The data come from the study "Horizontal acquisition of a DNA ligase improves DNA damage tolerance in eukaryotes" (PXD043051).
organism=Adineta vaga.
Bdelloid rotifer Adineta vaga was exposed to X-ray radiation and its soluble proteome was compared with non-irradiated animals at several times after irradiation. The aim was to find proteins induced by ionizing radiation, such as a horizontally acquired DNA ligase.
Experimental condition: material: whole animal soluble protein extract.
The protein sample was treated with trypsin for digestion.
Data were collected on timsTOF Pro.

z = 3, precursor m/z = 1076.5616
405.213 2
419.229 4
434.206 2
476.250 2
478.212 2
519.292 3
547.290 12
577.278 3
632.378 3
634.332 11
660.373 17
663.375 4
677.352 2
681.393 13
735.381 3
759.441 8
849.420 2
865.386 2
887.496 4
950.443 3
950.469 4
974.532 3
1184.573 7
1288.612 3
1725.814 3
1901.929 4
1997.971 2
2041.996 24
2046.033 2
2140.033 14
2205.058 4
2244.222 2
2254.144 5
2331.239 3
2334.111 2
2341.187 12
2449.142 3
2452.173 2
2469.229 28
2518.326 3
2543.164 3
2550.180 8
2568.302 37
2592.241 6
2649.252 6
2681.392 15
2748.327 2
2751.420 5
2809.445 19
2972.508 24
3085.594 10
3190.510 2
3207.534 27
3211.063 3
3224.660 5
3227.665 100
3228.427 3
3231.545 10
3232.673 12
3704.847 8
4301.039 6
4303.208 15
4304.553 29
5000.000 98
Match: AAIYGAIVQSIEIIENVEQQQQQDDLRR
How sure: probable, 90%
Formula: C138H227N41O48 | Calculated mass: 3226.6582 Da | Bonds covered: 9 of 27 | Precursor neutral mass: 3226.663 Da | Residues the ladder does not order: I11-R28
Fragment assignments: 405.213: internal-AIYG; 419.229: b4; 476.250: b5; 519.292: a6; 547.290: b6; 632.378: a7; 660.373: b7; 759.441: b8; 887.496: b9; 974.532: b10; 2254.144: y18; 2341.187: y19; 2469.229: y20; 2568.302: y21; 2681.392: y22; 2809.445: y24; 2972.508: y25; 3085.594: y26; 3227.665: p